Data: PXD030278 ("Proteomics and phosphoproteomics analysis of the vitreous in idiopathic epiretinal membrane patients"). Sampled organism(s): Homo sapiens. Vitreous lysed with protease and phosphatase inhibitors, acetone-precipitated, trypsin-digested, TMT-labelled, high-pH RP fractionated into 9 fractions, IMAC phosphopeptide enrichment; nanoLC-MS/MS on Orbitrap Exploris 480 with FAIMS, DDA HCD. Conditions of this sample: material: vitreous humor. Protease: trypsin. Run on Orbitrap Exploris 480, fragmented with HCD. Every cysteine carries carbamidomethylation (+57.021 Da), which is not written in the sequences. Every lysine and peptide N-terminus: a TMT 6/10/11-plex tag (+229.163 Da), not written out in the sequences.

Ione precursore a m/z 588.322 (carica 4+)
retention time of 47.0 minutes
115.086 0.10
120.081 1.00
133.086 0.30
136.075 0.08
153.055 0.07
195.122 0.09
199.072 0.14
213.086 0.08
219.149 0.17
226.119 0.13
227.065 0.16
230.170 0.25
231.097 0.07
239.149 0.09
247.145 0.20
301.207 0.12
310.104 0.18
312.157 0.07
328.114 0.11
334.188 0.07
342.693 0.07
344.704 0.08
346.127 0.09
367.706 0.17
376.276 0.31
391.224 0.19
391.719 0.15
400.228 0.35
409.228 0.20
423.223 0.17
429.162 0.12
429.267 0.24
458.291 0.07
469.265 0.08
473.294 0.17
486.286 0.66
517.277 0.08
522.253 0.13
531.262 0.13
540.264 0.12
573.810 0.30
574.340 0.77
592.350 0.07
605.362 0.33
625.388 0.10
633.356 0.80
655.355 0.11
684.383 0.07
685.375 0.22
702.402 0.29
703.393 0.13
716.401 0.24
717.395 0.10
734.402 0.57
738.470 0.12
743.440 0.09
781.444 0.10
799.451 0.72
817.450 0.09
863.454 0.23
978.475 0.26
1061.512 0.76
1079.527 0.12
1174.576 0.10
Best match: not identified